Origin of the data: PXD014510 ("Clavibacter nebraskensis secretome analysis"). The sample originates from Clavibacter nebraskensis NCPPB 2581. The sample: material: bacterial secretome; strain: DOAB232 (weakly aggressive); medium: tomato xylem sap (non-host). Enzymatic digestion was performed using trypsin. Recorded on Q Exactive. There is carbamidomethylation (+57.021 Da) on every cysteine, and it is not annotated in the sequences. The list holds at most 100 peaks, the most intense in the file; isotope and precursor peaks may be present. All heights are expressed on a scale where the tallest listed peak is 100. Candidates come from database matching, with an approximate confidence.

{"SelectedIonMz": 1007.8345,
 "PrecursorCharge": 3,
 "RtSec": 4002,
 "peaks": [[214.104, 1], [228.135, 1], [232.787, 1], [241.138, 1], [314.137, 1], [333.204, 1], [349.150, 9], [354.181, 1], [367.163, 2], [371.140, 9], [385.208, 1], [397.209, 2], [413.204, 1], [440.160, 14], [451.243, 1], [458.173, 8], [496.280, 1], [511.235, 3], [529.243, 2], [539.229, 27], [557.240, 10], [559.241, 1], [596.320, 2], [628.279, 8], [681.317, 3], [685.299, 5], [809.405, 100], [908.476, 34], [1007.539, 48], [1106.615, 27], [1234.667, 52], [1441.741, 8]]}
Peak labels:
| m/z | ion |
|---|---|
| 809.405 | y7+ |
| 1234.667 | y12+ |
| 908.476 | y8+ |
| 539.229 | b5-H2O+ |
| 1106.615 | y10+ |
| 440.160 | b4-H2O+ |
| 557.240 | b5+ |
| 371.140 | b3+ |
| 628.279 | b6+ |
| 458.173 | b4+ |
| 685.299 | b7+ |
| 529.243 | a5+ |
| 397.209 | y3+ |
| 413.204 | int VPTD |
| 496.280 | y4+ |
| 354.181 | int PAAN |
| 314.137 | int PTD |
| 228.135 | int NI |
Best match: (pyro)-QVCSVAGSTPAANIEATFGAVVVPTDVYSK, 0.90
Modified residues: cyclisation to pyroglutamate on the N-terminus; Error: +0.5 ppm; Backbone bonds with an ion: 11 of 29; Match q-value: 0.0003; Protein: Glutamate ABC transporter,substrate-binding protein (gluB, A0AAI9EJK9); Protein positions: 182-211; Organism: Clavibacter nebraskensis; Observed mass: 3020.482 Da; Residues whose order the peaks leave open: Q1-C3, S8-F18, G19-A20, P24-D26, Y28-K30